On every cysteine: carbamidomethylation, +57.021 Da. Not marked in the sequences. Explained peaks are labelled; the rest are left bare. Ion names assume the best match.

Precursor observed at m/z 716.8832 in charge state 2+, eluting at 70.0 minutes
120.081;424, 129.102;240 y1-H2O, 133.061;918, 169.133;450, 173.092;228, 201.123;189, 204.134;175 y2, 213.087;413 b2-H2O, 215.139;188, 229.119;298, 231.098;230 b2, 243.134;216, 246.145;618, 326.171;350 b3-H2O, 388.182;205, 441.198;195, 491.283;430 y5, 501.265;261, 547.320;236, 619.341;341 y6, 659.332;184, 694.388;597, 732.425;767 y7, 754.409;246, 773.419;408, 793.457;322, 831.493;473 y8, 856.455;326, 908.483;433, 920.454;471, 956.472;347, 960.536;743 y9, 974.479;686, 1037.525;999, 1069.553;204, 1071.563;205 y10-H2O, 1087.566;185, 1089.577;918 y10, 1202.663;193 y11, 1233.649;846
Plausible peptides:
* ETIEEVLQSSLGK [99%]
Mods: none; Elemental formula: C61H105N15O24; Calculated monoisotopic mass: 1431.7457 Da; Precursor mass error: +4.3 ppm; Matched intensity: 34%; Measured neutral mass: 1431.752 Da; Order not shown by the fragments: E1-T2, S9-L11, G12-K13

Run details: Digestion was done with trypsin. The mass spectrometer was Orbitrap Exploris 480.